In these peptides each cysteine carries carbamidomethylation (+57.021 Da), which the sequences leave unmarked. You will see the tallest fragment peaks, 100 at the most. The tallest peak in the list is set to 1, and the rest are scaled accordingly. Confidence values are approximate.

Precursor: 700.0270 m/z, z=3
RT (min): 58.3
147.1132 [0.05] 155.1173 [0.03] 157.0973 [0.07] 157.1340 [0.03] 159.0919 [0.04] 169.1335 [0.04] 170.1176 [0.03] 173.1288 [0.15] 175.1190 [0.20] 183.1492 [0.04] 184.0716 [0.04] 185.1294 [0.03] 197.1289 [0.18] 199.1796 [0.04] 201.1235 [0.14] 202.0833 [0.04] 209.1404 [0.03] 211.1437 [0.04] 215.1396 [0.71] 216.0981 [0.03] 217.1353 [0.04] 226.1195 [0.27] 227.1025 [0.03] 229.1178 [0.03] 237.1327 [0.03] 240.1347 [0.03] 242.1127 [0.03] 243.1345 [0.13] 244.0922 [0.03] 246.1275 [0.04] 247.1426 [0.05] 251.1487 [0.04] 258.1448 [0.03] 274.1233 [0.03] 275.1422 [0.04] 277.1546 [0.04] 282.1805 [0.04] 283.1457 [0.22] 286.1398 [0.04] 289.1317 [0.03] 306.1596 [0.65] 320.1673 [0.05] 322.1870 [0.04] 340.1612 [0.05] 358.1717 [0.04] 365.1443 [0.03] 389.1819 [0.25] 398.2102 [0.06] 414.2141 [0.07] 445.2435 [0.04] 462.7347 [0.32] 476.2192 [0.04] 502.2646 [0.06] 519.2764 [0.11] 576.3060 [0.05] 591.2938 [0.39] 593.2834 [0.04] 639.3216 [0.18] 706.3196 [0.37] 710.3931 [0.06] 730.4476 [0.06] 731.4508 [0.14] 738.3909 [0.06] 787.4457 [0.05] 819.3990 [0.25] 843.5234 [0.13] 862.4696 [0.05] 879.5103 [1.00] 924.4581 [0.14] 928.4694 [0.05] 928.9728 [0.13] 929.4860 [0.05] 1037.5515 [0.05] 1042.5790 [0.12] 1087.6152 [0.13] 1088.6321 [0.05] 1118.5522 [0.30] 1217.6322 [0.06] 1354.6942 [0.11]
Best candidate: EIPQYLHVGEIIDGIDMR
Assignment confidence: confident
Monoisotopic mass: 2097.0565 Da
Precursor error: +1.3 ppm
Protein: Cell surface hyaluronidase (Cemip2, Q5FWI3)
Position in protein: 465-482
Protein's organism: Mus musculus
Neutral mass: 2097.059 Da
Labelled peaks: y1+ = 175.1190; y2+ = 306.1596; y5+ = 591.2938; y6+ = 706.3196; y7+ = 819.3990; y10+ = 1118.5522; y11+ = 1217.6322; y12+ = 1354.6942; y16++ = 928.4694; b2+ = 243.1345; b9+ = 1037.5515; b9++ = 519.2764; y2-NH3+ = 289.1317; a2+ = 215.1396; internal VGE = 286.1398; internal PQY = 389.1819; internal YLH = 414.2141; internal IPQY = 502.2646; internal PQYLH = 639.3216; internal PQYLHV = 738.3909

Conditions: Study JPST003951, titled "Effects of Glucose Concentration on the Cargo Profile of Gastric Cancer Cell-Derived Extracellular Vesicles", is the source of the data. Sample from Mus musculus. Sample conditions: strain: GAN-KP gastric cancer cells; material: extracellular vesicles from conditioned medium. Proteins were digested with trypsin. MS instrument: Q Exactive.